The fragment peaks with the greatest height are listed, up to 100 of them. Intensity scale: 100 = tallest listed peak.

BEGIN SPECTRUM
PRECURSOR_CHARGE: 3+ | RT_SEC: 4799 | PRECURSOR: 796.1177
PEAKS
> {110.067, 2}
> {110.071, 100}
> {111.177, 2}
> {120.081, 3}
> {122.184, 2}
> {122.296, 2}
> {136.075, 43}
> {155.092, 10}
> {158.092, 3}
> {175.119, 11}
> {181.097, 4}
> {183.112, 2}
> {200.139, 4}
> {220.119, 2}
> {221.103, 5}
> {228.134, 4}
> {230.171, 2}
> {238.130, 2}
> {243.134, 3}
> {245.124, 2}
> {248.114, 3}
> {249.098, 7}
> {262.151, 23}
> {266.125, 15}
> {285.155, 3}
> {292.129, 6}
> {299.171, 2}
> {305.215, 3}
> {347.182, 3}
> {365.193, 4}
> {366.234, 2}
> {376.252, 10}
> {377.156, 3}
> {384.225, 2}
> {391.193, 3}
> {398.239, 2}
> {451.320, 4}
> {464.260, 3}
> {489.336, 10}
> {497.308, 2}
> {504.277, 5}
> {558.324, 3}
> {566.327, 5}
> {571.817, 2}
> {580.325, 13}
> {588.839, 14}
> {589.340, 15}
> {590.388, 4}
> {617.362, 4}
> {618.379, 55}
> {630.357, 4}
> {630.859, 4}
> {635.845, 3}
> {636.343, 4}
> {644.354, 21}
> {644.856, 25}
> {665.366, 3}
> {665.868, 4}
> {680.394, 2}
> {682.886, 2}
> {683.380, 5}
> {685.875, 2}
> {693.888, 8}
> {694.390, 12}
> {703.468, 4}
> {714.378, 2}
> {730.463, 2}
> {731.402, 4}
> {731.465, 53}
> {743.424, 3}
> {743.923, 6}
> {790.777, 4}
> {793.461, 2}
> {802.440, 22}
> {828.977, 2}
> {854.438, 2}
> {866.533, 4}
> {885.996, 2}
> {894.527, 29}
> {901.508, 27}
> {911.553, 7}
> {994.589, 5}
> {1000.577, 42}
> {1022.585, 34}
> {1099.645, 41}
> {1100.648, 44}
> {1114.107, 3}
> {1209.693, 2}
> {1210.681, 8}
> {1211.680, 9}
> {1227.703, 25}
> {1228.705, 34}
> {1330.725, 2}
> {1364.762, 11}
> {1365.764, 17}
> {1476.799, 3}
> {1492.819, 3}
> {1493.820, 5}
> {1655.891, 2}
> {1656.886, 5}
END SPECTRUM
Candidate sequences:
1) (tmtpro)-ALEIYQHQVVVANILESR | 0.99
PTMs: a TMTpro tag on the N-terminus
Monoisotopic mass: 2385.3341 Da
Share of listed intensity explained: 83%
Protein match: Phosphopantothenate--cysteine ligase (PPCS, Q9HAB8)
Precursor neutral mass: 2385.331 Da
Order not fixed by the main ion series: none
Matched peaks: {"110.071": "imm H", "618.379": "b3", "731.465": "b4", "1100.648": "y10 iso1", "136.075": "imm Y", "1000.577": "y9", "1099.645": "y10", "1022.585": "b6", "1228.705": "y11 iso1", "894.527": "b5", "901.508": "y8", "1227.703": "y11", "644.856": "b8²⁺ iso1", "262.151": "y2", "802.440": "y7", "644.354": "b8²⁺", "1365.764": "y12 iso1", "266.125": "int. QH", "580.325": "b7²⁺", "694.390": "b9²⁺ iso1", "175.119": "y1", "1364.762": "y12", "376.252": "b1", "489.336": "b2", "1211.680": "y11-NH3 iso1", "1210.681": "y11-NH3", "693.888": "b9²⁺", "292.129": "int. YQ", "994.589": "a6", "504.277": "y4", "228.134": "int. QV", "703.468": "a4", "731.402": "y6", "866.533": "a5", "200.139": "int. QV-CO", "590.388": "a3", "617.362": "y5", "365.193": "int. HQV", "636.343": "b8-NH3²⁺ iso1", "285.155": "int. VAN", "635.845": "b8-NH3²⁺", "743.424": "b10²⁺", "243.134": "int. LE", "305.215": "whole tag", "158.092": "y1-NH3", "464.260": "int. HQVV", "391.193": "y3", "1492.819": "y13", "714.378": "y6-NH3", "245.124": "y2-NH3", "299.171": "int. ANI", "1209.693": "y11-H2O", "398.239": "int. VANI", "571.817": "b7-NH3²⁺", "1655.891": "y14", "238.130": "int. QH-CO", "682.886": "y12²⁺", "384.225": "int. VVAN"}

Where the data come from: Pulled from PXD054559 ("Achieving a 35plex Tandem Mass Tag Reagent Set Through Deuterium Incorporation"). organism=Homo sapiens. Conditions of this sample: material: cells. Cleaved with trypsin. The experiment used HCD for fragmentation.